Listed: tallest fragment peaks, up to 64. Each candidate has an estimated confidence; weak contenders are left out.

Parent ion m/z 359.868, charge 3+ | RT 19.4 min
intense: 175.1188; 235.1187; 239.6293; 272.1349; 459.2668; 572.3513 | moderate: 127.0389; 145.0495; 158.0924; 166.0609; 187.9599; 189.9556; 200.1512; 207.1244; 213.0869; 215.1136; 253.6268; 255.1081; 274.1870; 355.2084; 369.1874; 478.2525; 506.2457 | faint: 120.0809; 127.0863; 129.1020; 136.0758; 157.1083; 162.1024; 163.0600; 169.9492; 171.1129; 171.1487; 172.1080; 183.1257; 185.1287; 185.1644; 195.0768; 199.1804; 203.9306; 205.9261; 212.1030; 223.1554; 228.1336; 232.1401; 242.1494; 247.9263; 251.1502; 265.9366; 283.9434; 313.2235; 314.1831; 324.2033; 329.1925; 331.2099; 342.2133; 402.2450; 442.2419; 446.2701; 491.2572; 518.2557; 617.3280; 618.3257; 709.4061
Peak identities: 175.1188: y1 +R | 232.1401: y2 +G | 331.2099: y3 +V | 402.2450: y4 +A | 459.2668: y5 +G | 572.3513: y6 +L | 709.4061: y7 +H | 355.2084: y7^2 | 272.1349: b2 +RD | 369.1874: b3 +P | 506.2457: b4 +H | 253.6268: b4^2 | 157.1083: y1-H2O | 158.0924: y1-NH3 | 215.1136: y2-NH3 | 314.1831: y3-NH3 | 442.2419: y5-NH3 | 255.1081: b2-NH3 | 478.2525: a4 | 171.1129: int. LG | 207.1244: int. PH-CO | 213.0869: int. DP | 223.1554: int. HL-CO | 228.1336: int. GAV | 235.1187: int. PH | 242.1494: int. LGA | 251.1502: int. HL
Candidate: RDPHLGAVGR
Conf.: 99%
Molecular formula: C45H76N18O13; Protein match: RRM domain-containing protein (PTSG_00905, F2TXU0); Residues: 224-233; Order not shown by the fragments: R1-D2

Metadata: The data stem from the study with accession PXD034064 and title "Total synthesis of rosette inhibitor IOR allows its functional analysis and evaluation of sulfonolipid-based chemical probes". Protease: trypsin.